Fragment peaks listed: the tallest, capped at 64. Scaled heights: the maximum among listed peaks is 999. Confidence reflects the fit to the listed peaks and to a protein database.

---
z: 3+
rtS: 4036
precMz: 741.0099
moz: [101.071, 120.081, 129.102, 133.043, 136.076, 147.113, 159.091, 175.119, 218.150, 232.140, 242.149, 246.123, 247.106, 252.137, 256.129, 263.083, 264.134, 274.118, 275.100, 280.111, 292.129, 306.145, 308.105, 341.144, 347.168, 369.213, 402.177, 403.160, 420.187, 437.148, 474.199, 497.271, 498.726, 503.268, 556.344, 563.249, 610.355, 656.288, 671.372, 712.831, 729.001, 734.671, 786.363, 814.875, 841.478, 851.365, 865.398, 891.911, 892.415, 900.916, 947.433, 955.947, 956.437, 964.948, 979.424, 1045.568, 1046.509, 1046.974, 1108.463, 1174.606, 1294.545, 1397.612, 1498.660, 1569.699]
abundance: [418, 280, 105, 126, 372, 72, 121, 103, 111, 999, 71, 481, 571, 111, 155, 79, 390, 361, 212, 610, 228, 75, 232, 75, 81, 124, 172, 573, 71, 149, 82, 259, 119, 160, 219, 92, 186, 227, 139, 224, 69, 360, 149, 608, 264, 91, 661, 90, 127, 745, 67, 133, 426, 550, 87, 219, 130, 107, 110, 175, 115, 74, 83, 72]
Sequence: QYQATGFLWEQYSDRDGR via the M+1 peak
ID confidence: 0.90
Mods: none | Molecular formula: C98H138N28O32 | Theoretical neutral mass: 2219.0032 Da | Cleavages seen: 13 of 17 | Protein: Mannosyl-oligosaccharide glucosidase (MOGS, Q13724) | Location: 798-815 | Organism: Homo sapiens | Observed mass: 2220.008 Da (M+1 peak) | Residues whose order the peaks leave open: Q1-Y2, Q11-D14
Matched peaks:
a1: 101.071
imm(F): 120.081
imm(Y): 136.076
imm(W): 159.091
y1: 175.119
y2: 232.140
y4²⁺: 252.137
a2: 264.134
b2-H2O: 274.118
b2-NH3: 275.100
b2: 292.129
internal TGF: 306.145
y3: 347.168
b3-H2O: 402.177
b3-NH3: 403.160
b3: 420.187
b4-NH3: 474.199
y8²⁺: 498.726
y4: 503.268
y9²⁺: 563.249
y10²⁺: 656.288
y11²⁺: 712.831
p-H2O³⁺: 734.671
y12²⁺: 786.363
y13²⁺: 814.875
y7-NH3: 851.365
y14²⁺: 865.398
y15-H2O²⁺: 891.911
b8-NH3: 892.415
y15²⁺: 900.916
y16-H2O²⁺: 955.947
y16-NH3²⁺: 956.437
y16²⁺: 964.948
y8-NH3: 979.424
y9-NH3: 1108.463
y10-NH3: 1294.545
b12-NH3: 1498.660

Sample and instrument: The sample under study is from Homo sapiens. The sample: material: liver tissue; method: LC-MS/MS, Q Exactive HF. Protease used: trypsin. Fragmentation used: HCD.